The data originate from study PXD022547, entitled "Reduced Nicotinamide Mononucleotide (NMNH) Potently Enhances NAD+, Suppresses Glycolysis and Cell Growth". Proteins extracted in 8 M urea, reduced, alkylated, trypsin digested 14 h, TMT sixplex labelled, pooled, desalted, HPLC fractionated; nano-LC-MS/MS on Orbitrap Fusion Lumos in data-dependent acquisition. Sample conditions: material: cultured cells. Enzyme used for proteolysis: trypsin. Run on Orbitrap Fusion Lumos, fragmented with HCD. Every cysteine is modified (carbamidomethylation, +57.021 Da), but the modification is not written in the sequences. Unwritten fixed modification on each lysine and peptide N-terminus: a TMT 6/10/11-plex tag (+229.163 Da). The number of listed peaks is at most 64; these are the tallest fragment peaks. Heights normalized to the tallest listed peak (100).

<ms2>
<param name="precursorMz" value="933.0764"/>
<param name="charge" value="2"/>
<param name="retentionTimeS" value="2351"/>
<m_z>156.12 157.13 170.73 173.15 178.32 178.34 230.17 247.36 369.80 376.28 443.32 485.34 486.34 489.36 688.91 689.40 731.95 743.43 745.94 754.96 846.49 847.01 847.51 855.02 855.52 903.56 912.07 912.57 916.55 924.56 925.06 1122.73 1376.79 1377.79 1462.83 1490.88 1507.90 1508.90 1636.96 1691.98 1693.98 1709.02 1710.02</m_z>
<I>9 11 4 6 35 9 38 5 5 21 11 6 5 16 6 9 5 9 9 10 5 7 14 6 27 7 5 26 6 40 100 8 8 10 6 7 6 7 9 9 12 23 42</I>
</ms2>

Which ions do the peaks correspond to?
376.28 = y1 | 489.36 = y2 | 1122.73 = y5 | 485.34 = b2 | 743.43 = b4 | 1376.79 = b7 | 924.56 = precursor-NH3++ | 230.17 = cleaved tag | 1377.79 = b7 M+1

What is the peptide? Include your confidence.
VREEFKELK
Certainty: fairly confident